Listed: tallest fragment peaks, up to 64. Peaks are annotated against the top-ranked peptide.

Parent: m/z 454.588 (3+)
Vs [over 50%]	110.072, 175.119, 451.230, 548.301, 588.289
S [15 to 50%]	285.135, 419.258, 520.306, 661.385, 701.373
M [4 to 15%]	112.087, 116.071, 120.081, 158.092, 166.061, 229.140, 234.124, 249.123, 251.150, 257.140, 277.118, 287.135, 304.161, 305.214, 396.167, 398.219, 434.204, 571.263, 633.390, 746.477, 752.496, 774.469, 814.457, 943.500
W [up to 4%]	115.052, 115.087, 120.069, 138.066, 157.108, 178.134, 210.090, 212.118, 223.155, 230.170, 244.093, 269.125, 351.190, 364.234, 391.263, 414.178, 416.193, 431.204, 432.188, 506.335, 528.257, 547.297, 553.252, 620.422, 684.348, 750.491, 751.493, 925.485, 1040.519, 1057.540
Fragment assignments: 175.119 [y1 +R] | 304.161 [y2 +E] | 451.230 [y3 +F] | 588.289 [y4 +H] | 701.373 [y5 +L] | 351.190 [y5++] | 814.457 [y6 +L] | 943.500 [y7 +E] | 419.258 [b1 +(+304.21)-N] | 548.301 [b2 +E] | 661.385 [b3 +L] | 774.469 [b4 +L] | 157.108 [y1-H2O] | 158.092 [y1-NH3] | 287.135 [y2-NH3] | 434.204 [y3-NH3] | 571.263 [y4-NH3] | 684.348 [y5-NH3] | 925.485 [y7-H2O] | 391.263 [a1] | 520.306 [a2] | 633.390 [a3] | 746.477 [a4] | 223.155 [internal-LH-CO] | 249.123 [internal-FE-CO] | 251.150 [internal-LH] | 257.140 [internal-HF-CO] | 277.118 [internal-FE] | 285.135 [internal-HF] | 364.234 [internal-LLH] | 396.167 [internal-HFE-H2O] | 398.219 [internal-LHF] | 414.178 [internal-HFE] | 110.072 [imm(H)] | 112.087 [imm(R-NH3)] | 120.081 [imm(F)] | 305.214 [cleaved tag]
Proposed peptides:
* (+304.21)-NELLHFER (confidence 0.99)
PTMs: a TMTpro tag on the N-terminus; Molecular formula: C55[13C]7H97N15[15N]2O17; Calculated monoisotopic mass: 1360.7424 Da; Residues whose order the peaks leave open: none

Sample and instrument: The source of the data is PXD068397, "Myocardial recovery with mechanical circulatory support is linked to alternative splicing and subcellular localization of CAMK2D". The sample comes from Homo sapiens. Digest: trypsin. Measurements were performed with Q Exactive HF-X as the instrument. The software merged each recognised isotope cluster into one peak at charge 1.